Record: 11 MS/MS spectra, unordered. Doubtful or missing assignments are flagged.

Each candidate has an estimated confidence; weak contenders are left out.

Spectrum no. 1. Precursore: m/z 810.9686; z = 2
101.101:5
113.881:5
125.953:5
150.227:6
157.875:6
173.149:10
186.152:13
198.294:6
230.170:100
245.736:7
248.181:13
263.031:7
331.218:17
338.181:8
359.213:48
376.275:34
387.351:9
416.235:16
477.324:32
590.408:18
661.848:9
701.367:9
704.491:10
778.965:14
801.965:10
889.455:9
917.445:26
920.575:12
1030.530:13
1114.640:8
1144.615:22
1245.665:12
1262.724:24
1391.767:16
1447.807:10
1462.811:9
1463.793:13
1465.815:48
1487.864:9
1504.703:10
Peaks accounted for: 230.170 whole tag; 331.218 a1; 359.213 b1; 376.275 y1; 416.235 b2; 477.324 y2; 590.408 y3; 701.367 b5; 917.445 b7; 1030.530 b8
What it could be:
1. [TMT6plex]-EGPSTSELITK[TMT6plex] as its M+1 isotope (secure)
Calculated monoisotopic mass: 1618.9183 Da | Matched intensity: 48% | Residues whose order the peaks leave open: P3-T5, S6-E7

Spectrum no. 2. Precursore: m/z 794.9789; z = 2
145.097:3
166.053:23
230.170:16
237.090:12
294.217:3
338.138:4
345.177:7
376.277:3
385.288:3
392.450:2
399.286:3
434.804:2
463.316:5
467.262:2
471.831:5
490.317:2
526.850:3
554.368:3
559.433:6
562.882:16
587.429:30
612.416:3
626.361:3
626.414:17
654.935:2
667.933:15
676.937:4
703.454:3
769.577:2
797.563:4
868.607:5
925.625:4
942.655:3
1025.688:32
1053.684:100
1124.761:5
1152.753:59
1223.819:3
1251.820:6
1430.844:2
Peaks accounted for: 166.053 y1; 230.170 whole tag; 237.090 y2; 338.138 y3; 463.316 b5++; 467.262 internal PIAGQ; 559.433 a1; 587.429 b1; 626.414 b8++; 667.933 b9-H2O++; 676.937 b9++; 703.454 b10-H2O++; 769.577 a3; 797.563 b3; 868.607 b4; 925.625 b5; 1025.688 a6; 1053.684 b6; 1124.761 a7; 1152.753 b7; 1223.819 a8; 1251.820 b8
What it could be:
1. [TMT6plex]-K[TMT6plex]PIAGQVVTAM[Oxidation] (secure)
Calculated monoisotopic mass: 1587.9424 Da | Mass error: +0.5 ppm | Matched intensity: 84% | Peptide ends: one end was not made by the enzyme | Residues whose order the peaks leave open: P2-I3

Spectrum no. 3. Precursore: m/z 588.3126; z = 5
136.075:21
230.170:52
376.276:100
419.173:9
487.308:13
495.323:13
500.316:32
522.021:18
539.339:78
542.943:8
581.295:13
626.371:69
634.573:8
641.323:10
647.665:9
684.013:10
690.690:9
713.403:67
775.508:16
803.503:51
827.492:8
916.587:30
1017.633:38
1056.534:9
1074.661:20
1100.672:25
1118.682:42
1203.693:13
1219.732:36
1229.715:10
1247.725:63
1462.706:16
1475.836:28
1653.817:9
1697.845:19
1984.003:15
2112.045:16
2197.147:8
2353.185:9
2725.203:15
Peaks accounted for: 136.075 imm. Y; 230.170 whole tag; 376.276 y1; 487.308 internal K[TMT6plex]E; 500.316 b5-H2O++; 539.339 y2; 626.371 y3; 713.403 y4; 775.508 a3; 803.503 b3; 916.587 b4; 1017.633 b5; 1056.534 b14++; 1100.672 b6-H2O; 1118.682 b6; 1219.732 a7; 1229.715 b7-H2O; 1247.725 b7; 1462.706 y10; 1475.836 b9; 1984.003 b13; 2112.045 b14
What it could be:
1. [TMT6plex]-SK[TMT6plex]ELTTEIDNNIEQISSYK[TMT6plex] + a calcium ion in place of two protons (+37.947 Da) (site open) (probable)

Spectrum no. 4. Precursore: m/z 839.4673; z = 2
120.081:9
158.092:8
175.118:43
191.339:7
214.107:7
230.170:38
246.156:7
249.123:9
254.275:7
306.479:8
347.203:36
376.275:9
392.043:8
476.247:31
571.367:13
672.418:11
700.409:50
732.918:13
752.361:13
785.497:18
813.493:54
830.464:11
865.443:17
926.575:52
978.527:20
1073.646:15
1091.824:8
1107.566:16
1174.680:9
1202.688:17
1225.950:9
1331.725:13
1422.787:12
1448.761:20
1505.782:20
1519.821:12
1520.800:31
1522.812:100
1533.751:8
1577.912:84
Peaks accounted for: 120.081 imm. F; 158.092 y1-NH3; 175.118 y1; 230.170 whole tag; 246.156 y2; 347.203 y3; 476.247 y4; 571.367 b2; 672.418 a3; 700.409 b3; 752.361 y6; 785.497 a4; 813.493 b4; 830.464 precursor-H2O++; 865.443 y7; 926.575 b5; 978.527 y8; 1073.646 b6; 1107.566 y9; 1202.688 b7; 1331.725 b8
What it could be:
1. [TMT6plex]-LK[Succinyl]ELIFEETAR (probable)
Calculated monoisotopic mass: 1676.9188 Da | Mass error: +0.7 ppm | Matched intensity: 56% | Residues whose order the peaks leave open: L1-K2

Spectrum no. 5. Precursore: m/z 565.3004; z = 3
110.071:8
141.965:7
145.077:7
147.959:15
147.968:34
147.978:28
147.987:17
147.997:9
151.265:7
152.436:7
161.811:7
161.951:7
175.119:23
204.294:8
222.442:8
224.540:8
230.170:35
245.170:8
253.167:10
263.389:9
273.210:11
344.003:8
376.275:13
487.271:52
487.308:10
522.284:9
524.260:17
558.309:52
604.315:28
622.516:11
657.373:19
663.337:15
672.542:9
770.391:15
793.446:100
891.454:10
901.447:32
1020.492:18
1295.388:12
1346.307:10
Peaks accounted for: 175.119 y1; 230.170 whole tag; 273.210 a1; 487.271 b3; 524.260 y3; 558.309 b4; 604.315 y9++; 657.373 b5; 663.337 y4-NH3; 793.446 y5; 891.454 y6-NH3; 901.447 b7; 1020.492 y7-NH3
What it could be:
1. [TMT6plex]-AADAVEDLRW[Oxidation]FR (favoured)

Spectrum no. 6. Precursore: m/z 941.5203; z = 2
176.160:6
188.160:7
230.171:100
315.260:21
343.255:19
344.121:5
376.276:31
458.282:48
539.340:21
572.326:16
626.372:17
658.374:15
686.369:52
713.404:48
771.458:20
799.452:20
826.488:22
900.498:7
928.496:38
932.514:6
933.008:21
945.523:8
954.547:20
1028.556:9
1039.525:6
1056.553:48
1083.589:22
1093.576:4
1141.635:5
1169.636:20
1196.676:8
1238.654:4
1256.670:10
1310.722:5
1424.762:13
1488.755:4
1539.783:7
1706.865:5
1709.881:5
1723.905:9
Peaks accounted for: 230.171 whole tag; 315.260 a1; 343.255 b1; 344.121 internal DNN; 376.276 y1; 458.282 b2; 539.340 y2; 572.326 b3; 626.372 y3; 658.374 a4; 686.369 b4; 713.404 y4; 771.458 a5; 799.452 b5; 826.488 y5; 900.498 a6; 928.496 b6; 932.514 precursor-H2O++; 933.008 precursor-NH3++; 954.547 y6; 1028.556 a7; 1039.525 b7-NH3; 1056.553 b7; 1083.589 y7; 1169.636 b8; 1196.676 y8; 1238.654 b9-H2O; 1256.670 b9; 1310.722 y9; 1424.762 y10; 1488.755 b11-H2O; 1539.783 y11
What it could be:
1. [TMT6plex]-IDNNIEQISSYK[TMT6plex] (secure)
Calculated monoisotopic mass: 1881.0249 Da | Mass error: +0.6 ppm | Matched intensity: 94% | Peptide ends: one end was not made by the enzyme | Residues whose order the peaks leave open: none

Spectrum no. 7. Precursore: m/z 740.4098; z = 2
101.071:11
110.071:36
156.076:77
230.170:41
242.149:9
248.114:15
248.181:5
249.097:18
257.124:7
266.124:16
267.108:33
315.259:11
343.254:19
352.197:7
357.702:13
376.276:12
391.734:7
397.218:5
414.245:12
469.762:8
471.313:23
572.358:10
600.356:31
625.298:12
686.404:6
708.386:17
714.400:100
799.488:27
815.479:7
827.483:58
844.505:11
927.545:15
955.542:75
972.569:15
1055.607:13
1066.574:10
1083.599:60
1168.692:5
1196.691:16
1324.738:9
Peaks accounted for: 101.071 imm. Q; 110.071 imm. H; 156.076 y1; 230.170 whole tag; 242.149 internal LQ; 257.124 internal QQ; 266.124 y2-H2O; 267.108 y2-NH3; 315.259 a1; 343.254 b1; 397.218 y3; 471.313 b2; 572.358 a3; 600.356 b3; 686.404 a4; 714.400 b4; 799.488 a5; 827.483 b5; 927.545 a6; 955.542 b6; 1055.607 a7; 1066.574 b7-NH3; 1083.599 b7; 1168.692 a8; 1196.691 b8; 1324.738 b9
What it could be:
1. [TMT6plex]-LQENLQQLQH (secure)
Calculated monoisotopic mass: 1478.8044 Da | Mass error: +0.4 ppm | Matched intensity: 82% | Peptide ends: one end was not made by the enzyme | Residues whose order the peaks leave open: none

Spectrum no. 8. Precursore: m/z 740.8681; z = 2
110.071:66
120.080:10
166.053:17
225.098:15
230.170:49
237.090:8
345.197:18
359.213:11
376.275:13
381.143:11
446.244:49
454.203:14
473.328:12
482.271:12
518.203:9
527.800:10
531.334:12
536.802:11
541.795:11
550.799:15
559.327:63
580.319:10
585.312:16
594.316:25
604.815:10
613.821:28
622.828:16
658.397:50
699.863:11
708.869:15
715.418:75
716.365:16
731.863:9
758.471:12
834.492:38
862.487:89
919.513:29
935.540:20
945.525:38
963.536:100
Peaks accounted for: 110.071 imm. H; 120.080 imm. F; 166.053 y1; 225.098 internal HS; 230.170 whole tag; 237.090 y2; 381.143 y4; 446.244 b2; 454.203 y5-CH4SO; 518.203 y5; 531.334 a3; 541.795 b8-H2O++; 550.799 b8++; 559.327 b3; 585.312 b9-H2O++; 594.316 b9++; 613.821 b10-H2O++; 622.828 b10++; 658.397 b4; 708.869 precursor-CH4SO++; 715.418 b5; 731.863 precursor-H2O++; 834.492 a6; 862.487 b6; 935.540 a7; 945.525 b7-H2O; 963.536 b7
What it could be:
1. [TMT6plex]-SEIVGFTHSGAM[Oxidation] (secure)
Calculated monoisotopic mass: 1479.7231 Da | Mass error: -1.0 ppm | Matched intensity: 83% | Peptide ends: one end was not made by the enzyme | Residues whose order the peaks leave open: S1-E2

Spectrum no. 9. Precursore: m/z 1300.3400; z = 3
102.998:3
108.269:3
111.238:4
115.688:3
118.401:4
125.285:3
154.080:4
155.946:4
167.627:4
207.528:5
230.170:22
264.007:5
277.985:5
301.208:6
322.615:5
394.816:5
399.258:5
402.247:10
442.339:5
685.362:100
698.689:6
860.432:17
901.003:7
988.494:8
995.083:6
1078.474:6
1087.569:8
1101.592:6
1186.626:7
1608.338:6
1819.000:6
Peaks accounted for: 230.170 whole tag; 301.208 b1; 685.362 y7; 860.432 b7; 901.003 b15-H2O++; 988.494 b9; 1087.569 b10; 1186.626 b11; 1819.000 b15
What it could be:
1. [TMT6plex]-ATGSAQDGAVVTSSK[TMT6plex]PVGEPLTASEVEADPGEGIGR as its M+1 isotope (uncertain)

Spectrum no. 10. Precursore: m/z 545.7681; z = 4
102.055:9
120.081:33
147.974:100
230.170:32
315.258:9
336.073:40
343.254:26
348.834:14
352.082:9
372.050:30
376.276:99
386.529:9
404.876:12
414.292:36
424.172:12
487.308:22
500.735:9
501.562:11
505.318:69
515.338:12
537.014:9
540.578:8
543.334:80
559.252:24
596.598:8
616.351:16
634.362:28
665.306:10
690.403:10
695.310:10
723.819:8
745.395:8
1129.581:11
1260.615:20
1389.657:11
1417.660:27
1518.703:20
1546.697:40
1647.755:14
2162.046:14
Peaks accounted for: 102.055 imm. E; 120.081 imm. F; 230.170 whole tag; 315.258 a1; 343.254 b1; 376.276 y1; 414.292 b2; 487.308 y2-H2O; 505.318 y2; 515.338 a3; 543.334 b3; 616.351 y3-H2O; 634.362 y3; 690.403 b4; 695.310 y9++; 745.395 y4-H2O; 1389.657 a10; 1417.660 b10; 1518.703 a11; 1546.697 b11
What it could be:
1. [TMT6plex]-IAEFTTNLMEEEEK[TMT6plex] with a calcium ion in place of two protons (+37.947 Da) (unlocalised) (probable)

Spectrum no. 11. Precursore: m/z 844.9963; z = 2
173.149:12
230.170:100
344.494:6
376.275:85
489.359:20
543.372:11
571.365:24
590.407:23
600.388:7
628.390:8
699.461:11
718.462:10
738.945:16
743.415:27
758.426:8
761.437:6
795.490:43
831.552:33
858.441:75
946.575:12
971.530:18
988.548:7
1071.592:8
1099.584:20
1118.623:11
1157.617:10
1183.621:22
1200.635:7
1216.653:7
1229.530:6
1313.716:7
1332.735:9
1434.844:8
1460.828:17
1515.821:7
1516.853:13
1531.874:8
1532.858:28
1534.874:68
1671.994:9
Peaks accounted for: 230.170 whole tag; 376.275 y1; 489.359 y2; 543.372 a2; 571.365 b2; 590.407 y3; 600.388 a3; 628.390 b3; 718.462 y4; 743.415 b4; 831.552 y5; 858.441 b5; 946.575 y6; 971.530 b6; 1071.592 a7; 1099.584 b7; 1118.623 y8; 1200.635 b8; 1313.716 b9
What it could be:
1. [TMT6plex]-LK[Succinyl]GDDLQTIK[TMT6plex] (probable)
Calculated monoisotopic mass: 1687.9762 Da | Mass error: +1.1 ppm | Matched intensity: 61% | Residues whose order the peaks leave open: L1-K2

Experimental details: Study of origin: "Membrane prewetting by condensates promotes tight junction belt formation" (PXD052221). The sample analysed here came from Canis lupus familiaris. Enzyme: trypsin. For these measurements the instrument was Orbitrap Fusion Lumos.